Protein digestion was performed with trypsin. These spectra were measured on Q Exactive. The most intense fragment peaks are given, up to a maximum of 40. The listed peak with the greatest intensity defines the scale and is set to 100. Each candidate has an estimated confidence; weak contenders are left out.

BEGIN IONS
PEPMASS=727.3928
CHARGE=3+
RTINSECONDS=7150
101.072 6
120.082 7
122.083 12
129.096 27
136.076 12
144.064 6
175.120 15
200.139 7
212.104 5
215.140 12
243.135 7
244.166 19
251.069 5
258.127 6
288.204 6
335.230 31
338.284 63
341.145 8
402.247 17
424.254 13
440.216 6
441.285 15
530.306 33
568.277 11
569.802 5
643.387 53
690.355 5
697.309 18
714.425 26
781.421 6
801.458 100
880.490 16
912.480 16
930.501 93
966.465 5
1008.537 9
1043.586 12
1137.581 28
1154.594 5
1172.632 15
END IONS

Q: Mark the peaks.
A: 175.120 y1 +R; 288.204 y2 +L; 402.247 y3 +N; 530.306 y4 +Q; 643.387 y5 +I; 714.425 y6 +A; 801.458 y7 +S; 930.501 y8 +E; 1043.586 y9 +I; 1172.632 y10 +E; 200.139 b2 +AK; 441.285 b4 +LQ; 781.421 b7 +PNE; 880.490 b8 +V; 1008.537 b9 +Q; 1137.581 b10 +E; 690.355 b12 2+ +IE; 912.480 y8-H2O; 424.254 b4-NH3; 212.104 PN internal; 215.140 EI-CO internal; 243.135 EI internal; 341.145 PNE internal; 440.216 PNEV internal; 568.277 PNEVQ internal; 101.072 Q immonium

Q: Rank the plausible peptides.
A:
* AKLQPNEVQEIESAIQNLR | 0.99

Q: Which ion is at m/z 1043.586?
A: Ion y9 is the peak at m/z 1043.586: the last 9 residues (IESAIQNLR), charge 1+.

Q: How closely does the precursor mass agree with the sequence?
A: Expected m/z 727.3938; deviation -1.4 ppm.

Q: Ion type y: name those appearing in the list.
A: y1, y2, y3, y4, y5, y6, y7, y8, y9 and y10.